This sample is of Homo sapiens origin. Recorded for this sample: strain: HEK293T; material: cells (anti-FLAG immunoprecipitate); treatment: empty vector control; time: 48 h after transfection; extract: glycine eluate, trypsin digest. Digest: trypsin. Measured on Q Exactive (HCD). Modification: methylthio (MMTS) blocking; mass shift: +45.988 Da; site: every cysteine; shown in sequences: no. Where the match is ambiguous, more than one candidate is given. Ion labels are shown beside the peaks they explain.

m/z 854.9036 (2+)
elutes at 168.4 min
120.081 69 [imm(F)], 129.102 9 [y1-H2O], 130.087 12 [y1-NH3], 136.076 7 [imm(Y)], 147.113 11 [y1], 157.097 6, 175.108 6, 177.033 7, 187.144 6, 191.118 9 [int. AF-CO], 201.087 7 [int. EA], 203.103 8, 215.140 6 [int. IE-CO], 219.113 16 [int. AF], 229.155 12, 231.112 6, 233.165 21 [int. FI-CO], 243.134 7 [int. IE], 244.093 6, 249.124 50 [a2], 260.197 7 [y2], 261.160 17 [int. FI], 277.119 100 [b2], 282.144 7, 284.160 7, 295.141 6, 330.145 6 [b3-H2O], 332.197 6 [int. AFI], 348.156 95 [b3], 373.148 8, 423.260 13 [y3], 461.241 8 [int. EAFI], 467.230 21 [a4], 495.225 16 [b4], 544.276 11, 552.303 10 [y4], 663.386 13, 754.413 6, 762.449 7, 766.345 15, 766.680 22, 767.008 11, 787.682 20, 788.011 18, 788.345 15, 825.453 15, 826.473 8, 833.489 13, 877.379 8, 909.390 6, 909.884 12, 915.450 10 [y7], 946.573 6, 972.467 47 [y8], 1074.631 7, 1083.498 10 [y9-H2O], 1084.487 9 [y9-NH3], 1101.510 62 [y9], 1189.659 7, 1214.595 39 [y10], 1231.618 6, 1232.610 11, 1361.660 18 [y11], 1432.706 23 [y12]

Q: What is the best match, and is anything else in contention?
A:
- FEAFIEGSFEEYLK, probability 0.90

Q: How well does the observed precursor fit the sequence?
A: The error is -6.2 ppm, given a calculated m/z of 854.9089.

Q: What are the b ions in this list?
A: b2, b3 and b4.

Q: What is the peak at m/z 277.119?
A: For m/z 277.119, the assignment is b2: the first 2 residues (FE), charge 1+.